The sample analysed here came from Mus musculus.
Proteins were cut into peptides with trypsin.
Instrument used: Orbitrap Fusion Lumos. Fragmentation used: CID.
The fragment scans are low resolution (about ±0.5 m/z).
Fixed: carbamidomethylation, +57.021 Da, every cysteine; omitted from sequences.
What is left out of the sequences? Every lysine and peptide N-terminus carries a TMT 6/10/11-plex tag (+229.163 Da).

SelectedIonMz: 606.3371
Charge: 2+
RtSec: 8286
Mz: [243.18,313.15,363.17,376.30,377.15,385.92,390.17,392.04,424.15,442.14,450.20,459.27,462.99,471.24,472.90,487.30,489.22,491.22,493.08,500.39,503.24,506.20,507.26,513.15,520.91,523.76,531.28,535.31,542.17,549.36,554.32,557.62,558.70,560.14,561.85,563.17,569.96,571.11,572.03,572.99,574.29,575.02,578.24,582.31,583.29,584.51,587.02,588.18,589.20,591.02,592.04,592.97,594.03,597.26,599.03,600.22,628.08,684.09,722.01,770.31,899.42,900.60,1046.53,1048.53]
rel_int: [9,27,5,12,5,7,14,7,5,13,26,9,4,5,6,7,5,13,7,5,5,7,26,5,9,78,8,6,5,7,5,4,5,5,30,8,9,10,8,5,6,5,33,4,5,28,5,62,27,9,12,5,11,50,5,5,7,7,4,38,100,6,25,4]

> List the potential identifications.
* IQLWEFF (98%)

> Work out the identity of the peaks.
y2 (313.15), y3-H2O (424.15), y3 (442.14), b2 (471.24), b3 (584.51), precursor-H2O(2+) (597.26), b4 (770.31), b5 (899.42), b5+i (900.60), b6 (1046.53)